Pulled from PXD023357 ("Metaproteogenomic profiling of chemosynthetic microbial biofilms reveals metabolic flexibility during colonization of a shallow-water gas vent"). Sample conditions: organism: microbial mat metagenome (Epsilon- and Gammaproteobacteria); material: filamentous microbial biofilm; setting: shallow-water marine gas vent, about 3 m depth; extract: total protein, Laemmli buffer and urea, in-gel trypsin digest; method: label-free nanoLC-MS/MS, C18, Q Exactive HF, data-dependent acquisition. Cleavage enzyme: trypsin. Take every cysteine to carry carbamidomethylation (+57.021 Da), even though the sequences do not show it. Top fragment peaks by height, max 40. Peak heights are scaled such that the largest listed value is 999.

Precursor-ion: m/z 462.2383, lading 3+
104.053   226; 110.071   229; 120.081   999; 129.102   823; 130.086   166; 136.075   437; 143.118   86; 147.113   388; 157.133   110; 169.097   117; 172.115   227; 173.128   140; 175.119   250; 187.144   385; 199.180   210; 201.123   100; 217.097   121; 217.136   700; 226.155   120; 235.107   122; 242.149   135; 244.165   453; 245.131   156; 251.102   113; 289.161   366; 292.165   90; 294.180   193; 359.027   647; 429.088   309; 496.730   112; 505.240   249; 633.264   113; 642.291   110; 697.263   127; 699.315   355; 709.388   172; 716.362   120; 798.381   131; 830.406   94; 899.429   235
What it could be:
* MIIQTVGHTDNR | confident, 99%
Modifications: none
Chemical formula: C57H97N19O19S
Theoretical neutral mass: 1383.6929 Da
Mass error: +0.1 ppm
Matched intensity: 29%
Backbone bonds with an ion: 8 of 11
Ions assigned:
104.053  immonium M
110.071  immonium H
175.119  y1
217.136  a2
245.131  b2
289.161  y2
505.240  y4
642.291  y5
699.315  y6
798.381  y7
899.429  y8